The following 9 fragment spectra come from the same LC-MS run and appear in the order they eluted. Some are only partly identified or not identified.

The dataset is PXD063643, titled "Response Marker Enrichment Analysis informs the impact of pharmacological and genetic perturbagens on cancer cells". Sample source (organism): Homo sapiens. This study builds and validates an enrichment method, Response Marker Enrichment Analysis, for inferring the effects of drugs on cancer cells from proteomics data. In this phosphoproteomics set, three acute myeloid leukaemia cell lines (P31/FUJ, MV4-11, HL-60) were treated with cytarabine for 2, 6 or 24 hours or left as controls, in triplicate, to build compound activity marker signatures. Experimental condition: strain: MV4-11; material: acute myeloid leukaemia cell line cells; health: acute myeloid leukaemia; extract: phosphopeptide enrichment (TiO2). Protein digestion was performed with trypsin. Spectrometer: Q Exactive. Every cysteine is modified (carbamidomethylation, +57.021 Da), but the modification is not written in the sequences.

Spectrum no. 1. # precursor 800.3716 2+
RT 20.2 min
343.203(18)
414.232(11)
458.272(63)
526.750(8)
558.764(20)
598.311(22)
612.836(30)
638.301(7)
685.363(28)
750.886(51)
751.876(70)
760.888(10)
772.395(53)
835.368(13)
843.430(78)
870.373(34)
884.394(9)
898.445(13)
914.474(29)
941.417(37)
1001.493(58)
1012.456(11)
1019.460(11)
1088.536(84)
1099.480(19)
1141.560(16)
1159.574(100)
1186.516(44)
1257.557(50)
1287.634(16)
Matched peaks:
- y4, 458.272
- y8, 870.373
- y9, 941.417
- y10, 1012.456
- y11, 1099.480
- y12, 1186.516
- y13, 1257.557
- b3, 343.203
- b4, 414.232
- y7-H3PO4, 685.363
- y8-H3PO4, 772.395
- y9-H3PO4, 843.430
- y10-H3PO4, 914.474
- y11-H3PO4, 1001.493
- y12-H3PO4, 1088.536
- y13-H3PO4, 1159.574
- y14-H3PO4, 1287.634
- b13-H3PO4, 1141.560
Peptide: TLQASSAASSAS[Phospho]PVSR (moderate, 80%); TLQASSAASS[Phospho]ASPVSR (very low, 15%)
Protein's organism: Homo sapiens

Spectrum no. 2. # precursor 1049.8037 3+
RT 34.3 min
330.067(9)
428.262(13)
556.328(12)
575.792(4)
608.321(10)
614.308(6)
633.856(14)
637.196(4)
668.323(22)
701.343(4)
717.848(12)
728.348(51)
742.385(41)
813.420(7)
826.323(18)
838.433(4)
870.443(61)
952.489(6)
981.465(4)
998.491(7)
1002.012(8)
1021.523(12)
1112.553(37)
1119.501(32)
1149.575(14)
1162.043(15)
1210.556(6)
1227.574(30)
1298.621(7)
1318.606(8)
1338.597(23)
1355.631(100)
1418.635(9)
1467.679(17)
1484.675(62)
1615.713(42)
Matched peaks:
- y4, 428.262
- y7, 742.385
- y8, 813.420
- y9, 870.443
- y11, 1112.553
- y12, 1227.574
- y13, 1298.621
- y14, 1355.631
- y15, 1484.675
- y16, 1615.713
- b6, 826.323
- b9, 1119.501
- y12-NH3, 1210.556
- y14-NH3, 1338.597
- b5-H3PO4, 614.308
- b6-H3PO4, 728.348
- b9-H3PO4, 1021.523
- b10-H3PO4, 1149.575
Peptide: RPQYS[Phospho]NPPVQGEVMEGADNQGAGEQGRPV (very high, 99%)
Intensity explained: 77%
Protein's organism: Homo sapiens
Termini: one end was not made by the enzyme

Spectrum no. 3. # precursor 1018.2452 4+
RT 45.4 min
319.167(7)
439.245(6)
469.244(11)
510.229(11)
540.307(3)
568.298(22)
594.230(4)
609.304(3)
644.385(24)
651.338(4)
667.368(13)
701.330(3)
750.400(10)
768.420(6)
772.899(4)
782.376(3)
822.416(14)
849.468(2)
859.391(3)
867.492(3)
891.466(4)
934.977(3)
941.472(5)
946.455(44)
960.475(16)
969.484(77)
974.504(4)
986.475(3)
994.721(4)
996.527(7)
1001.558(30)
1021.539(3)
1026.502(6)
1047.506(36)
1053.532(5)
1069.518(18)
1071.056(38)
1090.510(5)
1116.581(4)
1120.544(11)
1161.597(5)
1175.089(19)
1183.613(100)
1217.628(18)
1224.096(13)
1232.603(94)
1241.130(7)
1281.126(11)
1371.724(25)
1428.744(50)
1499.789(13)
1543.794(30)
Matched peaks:
- y5, 644.385
- y9, 1001.558
- y10, 1116.581
- y11, 1217.628
- y19(2+), 1069.518
- y22(2+), 1232.603
- b5, 568.298
- b6, 667.368
- b7, 768.420
- b8, 867.492
- b9, 996.527
- b10, 1053.532
- b23(2+), 1224.096
- y13-H3PO4, 1428.744
- y20-H3PO4(2+), 1071.056
- y21-H2O(2+), 1175.089
- y22-H3PO4(2+), 1183.613
- y23-NH3(2+), 1281.126
- b7-H2O, 750.400
- b8-H2O, 849.468
- a5, 540.307
Peptide: VPEIEVTVEGPNNNNPQTSAVRTPT[Phospho]QTN[Deamidated]GSNVPFKPR (high, 90%)
Intensity explained: 57%
Protein's organism: Homo sapiens

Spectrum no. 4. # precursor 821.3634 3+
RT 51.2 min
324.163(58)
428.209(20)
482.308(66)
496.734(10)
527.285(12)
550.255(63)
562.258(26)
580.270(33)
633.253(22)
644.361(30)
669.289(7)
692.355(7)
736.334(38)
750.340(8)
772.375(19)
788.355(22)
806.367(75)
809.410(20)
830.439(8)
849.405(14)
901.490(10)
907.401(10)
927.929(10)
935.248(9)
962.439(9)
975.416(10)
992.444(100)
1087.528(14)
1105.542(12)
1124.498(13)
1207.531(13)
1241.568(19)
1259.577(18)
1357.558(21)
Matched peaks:
- y6, 644.361
- y13, 1357.558
- b5, 580.270
- b7, 806.367
- b8, 992.444
- b9, 1105.542
- b5-H2O, 562.258
- b7-H2O, 788.355
- b8-NH3, 975.416
- b9-H2O, 1087.528
- b11-H2O, 1259.577
- int(PSDKV), 527.285
- int(PPEPE), 550.255
- int(PPEPEW), 736.334
Peptide: QQPPEPEWIGDGESTS[Phospho]PSDKVV (low, 45%); QQPPEPEWIGDGES[Phospho]TSPSDKVV (very low, 10%); QQPPEPEWIGDGEST[Phospho]SPSDKVV (very low, 5%)

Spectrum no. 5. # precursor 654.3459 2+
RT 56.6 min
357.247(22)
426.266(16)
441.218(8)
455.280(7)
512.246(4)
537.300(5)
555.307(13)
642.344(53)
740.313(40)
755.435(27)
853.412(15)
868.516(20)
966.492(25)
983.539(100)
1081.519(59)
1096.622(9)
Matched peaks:
- y3, 357.247
- y6, 740.313
- y7, 853.412
- y8, 966.492
- y9, 1081.519
- b4, 455.280
- y4-H3PO4, 426.266
- y5-H3PO4, 555.307
- y6-H3PO4, 642.344
- y7-H3PO4, 755.435
- y8-H3PO4, 868.516
- y9-H3PO4, 983.539
- y10-H3PO4, 1096.622
Peptide: ILDLISES[Phospho]PIK (very high, 98%)
Intensity explained: 96%
Protein's organism: Homo sapiens
Termini: one end was not made by the enzyme

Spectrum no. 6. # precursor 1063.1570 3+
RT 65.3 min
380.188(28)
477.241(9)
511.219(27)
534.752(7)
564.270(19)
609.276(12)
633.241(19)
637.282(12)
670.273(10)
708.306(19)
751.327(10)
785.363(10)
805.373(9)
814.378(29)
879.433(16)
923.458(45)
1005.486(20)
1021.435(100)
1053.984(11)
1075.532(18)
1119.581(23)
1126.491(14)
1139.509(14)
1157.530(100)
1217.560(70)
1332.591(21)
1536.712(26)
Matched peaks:
- y5, 637.282
- y6, 708.306
- y9, 1021.435
- y9(2+), 511.219
- y11, 1217.560
- y11(2+), 609.276
- y12, 1332.591
- b8, 814.378
- b15, 1536.712
- y9-H3PO4, 923.458
- y11-H3PO4, 1119.581
Peptide: SYPSPGPQPPGPSWTATFDPVPTDAPTS[Phospho]PR (low, 50%); SYPSPGPQPPGPSWTATFDPVPTDAPT[Phospho]SPR (very low, 10%)

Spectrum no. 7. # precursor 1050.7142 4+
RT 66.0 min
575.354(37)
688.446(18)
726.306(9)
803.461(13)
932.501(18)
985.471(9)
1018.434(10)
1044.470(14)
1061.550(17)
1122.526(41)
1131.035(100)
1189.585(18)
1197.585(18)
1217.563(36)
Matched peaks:
- y5, 575.354
- y6, 688.446
- y7, 803.461
- y8, 932.501
- y9, 1061.550
- y10, 1189.585
- y19(2+), 1131.035
- y19-NH3(2+), 1122.526
Peptide: LT[Phospho]PLPEDNSM[Oxidation]NVDQDGDPSDRMEVQEQEEDISSLIR at M+2 (very low, 35%); LTPLPEDNS[Phospho]M[Oxidation]NVDQDGDPSDRMEVQEQEEDISSLIR at M+2 (very low, 15%)

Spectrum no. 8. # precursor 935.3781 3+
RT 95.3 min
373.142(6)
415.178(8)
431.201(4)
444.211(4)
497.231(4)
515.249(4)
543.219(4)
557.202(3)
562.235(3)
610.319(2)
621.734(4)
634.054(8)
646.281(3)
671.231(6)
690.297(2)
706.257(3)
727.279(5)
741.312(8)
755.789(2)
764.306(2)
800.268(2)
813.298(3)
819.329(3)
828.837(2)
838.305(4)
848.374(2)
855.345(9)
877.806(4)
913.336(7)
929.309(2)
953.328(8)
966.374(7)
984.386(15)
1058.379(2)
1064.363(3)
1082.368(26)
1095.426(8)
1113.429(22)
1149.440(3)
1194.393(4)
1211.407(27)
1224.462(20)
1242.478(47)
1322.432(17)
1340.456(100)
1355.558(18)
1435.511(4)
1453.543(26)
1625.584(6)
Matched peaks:
- b9, 953.328
- b10, 1082.368
- b11, 1211.407
- b12, 1340.456
- b13, 1453.543
- b15, 1625.584
- y5-H2O, 515.249
- b8-H3PO4, 741.312
- b9-H3PO4, 855.345
- b10-H3PO4, 984.386
- b10-H2O, 1064.363
- b11-H3PO4, 1113.429
- b11-NH3, 1194.393
- b12-H3PO4, 1242.478
- b12-H2O, 1322.432
- b13-H3PO4, 1355.558
- int(LDQS), 444.211
Peptide: ALGGEDS[Phospho]ENEEELGDEAMMALDQSLA (high, 90%)
Intensity explained: 71%
Protein's organism: Homo sapiens
Termini: one end was not made by the enzyme

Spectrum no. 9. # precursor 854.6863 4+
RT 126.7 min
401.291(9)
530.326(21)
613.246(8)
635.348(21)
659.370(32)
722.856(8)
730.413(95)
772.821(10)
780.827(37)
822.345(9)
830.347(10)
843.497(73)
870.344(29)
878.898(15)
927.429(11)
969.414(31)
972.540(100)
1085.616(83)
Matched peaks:
- y3, 401.291
- y4, 530.326
- y5, 659.370
- y6, 730.413
- y7, 843.497
- y8, 972.540
- y9, 1085.616
- b5, 613.246
- b7, 870.344
- b8, 969.414
- b14(2+), 780.827
- b15(2+), 830.347
- b17-H2O(2+), 927.429
Peptide: SHMQEQEVGDGTNFVLVFAGALLELAEELLR (high, 90%)
Intensity explained: 90%
Protein's organism: Homo sapiens
Termini: one end was not made by the enzyme